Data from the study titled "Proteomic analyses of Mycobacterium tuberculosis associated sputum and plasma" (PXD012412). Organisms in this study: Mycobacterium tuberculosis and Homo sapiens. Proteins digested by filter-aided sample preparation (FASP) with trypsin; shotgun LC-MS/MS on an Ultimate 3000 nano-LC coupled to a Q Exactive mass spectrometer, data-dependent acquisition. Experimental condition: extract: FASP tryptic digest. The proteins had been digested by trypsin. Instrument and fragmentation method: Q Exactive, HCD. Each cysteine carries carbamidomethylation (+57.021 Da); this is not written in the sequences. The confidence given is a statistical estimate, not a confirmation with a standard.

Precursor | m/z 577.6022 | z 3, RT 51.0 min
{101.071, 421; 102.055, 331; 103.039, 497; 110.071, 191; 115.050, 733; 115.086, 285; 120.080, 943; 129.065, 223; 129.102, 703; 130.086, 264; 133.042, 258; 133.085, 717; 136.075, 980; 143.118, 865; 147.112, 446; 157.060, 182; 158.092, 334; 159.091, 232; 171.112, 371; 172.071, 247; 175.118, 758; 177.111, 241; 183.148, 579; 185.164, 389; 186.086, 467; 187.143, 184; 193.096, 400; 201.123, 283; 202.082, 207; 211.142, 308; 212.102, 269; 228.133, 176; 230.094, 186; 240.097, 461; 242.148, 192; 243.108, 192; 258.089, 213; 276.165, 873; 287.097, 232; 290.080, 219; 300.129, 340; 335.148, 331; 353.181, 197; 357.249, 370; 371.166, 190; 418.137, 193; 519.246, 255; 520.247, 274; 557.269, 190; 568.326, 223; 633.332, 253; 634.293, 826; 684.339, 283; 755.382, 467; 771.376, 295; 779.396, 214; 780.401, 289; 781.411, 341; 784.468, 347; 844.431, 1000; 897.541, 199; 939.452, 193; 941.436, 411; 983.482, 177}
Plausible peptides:
  [+43.0058]-AAGGAVCEQPLGLECR, 90%
Calculated monoisotopic mass: 1729.7876 Da | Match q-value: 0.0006 | From protein: Mucin-5B (MUC5B, Q9HC84) | Species: Homo sapiens | Measured neutral mass: 1729.785 Da | Residues whose order the peaks leave open: V6-Q9, P10-L11, G12-E14
Peak labels: 175.118 (y1), 335.148 (y2), 634.293 (y5), 844.431 (y7), 115.050 (b1), 186.086 (b2), 243.108 (b3), 300.129 (b4), 371.166 (b5), 158.092 (a2), 228.133 (internal GAV), 418.137 (internal CEQ), 101.071 (Imm-Q), 102.055 (Imm-E), 133.042 (Imm-C(cam))